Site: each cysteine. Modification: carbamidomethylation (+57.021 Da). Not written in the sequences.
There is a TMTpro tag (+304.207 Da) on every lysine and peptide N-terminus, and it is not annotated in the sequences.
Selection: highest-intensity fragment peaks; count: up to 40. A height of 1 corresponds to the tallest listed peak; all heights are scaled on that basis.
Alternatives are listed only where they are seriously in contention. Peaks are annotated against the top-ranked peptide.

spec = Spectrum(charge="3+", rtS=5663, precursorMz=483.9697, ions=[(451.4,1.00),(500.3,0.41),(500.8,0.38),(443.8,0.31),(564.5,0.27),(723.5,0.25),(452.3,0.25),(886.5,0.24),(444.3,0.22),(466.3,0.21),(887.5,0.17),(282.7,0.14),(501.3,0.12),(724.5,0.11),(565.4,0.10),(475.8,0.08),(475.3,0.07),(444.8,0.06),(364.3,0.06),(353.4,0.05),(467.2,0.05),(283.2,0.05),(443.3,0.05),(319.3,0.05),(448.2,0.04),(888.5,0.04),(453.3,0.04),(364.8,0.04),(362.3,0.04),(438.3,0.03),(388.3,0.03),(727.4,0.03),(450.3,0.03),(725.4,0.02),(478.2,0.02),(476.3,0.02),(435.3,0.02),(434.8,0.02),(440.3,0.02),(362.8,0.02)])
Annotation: 451.4: y(1) +K, 564.5: y(2) +I, 282.7: y(2)++, 727.4: y(3) +Y, 364.3: y(3)++, 443.3: y(5)++ +SA, 723.5: b(4), 362.3: b(4)++, 886.5: b(5) +Y, 500.3: b(6)++ +I, 353.4: b(4)-H2O++, 452.3: y(1) isotope, 724.5: b(4) isotope, 887.5: b(5) isotope
Best candidate: IFSAYIK
Estimated probability: 98%
Modified residues: only the fixed ones; Formula: C58[13C]14H114N10[15N]4O16; Calculated monoisotopic mass: 1448.8888 Da; Precursor mass error: -1.1 ppm; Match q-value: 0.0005; Species: Homo sapiens; Observed mass: 1448.887 Da

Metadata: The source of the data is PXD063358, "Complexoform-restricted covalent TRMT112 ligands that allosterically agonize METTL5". organism=Homo sapiens. Sample details: strain: Ramos; material: cells; extract: streptavidin enrichment of probe-labelled proteins (protein-directed ABPP); method: TMT multiplex, MS3, Orbitrap; multiplexed conditions: DMSO or competitors FWG-1A, FWG-1B, FWG-2A, FWG-2B (50 µM, 3 h) followed by alkyne probes FWG-3A, FWG-3B, FWG-4A, FWG-4B (10 µM, 1 h); fraction: 01. Digestion of the proteins employed trypsin. The data were collected using CID fragmentation. Fragment m/z values are accurate only to about 0.5.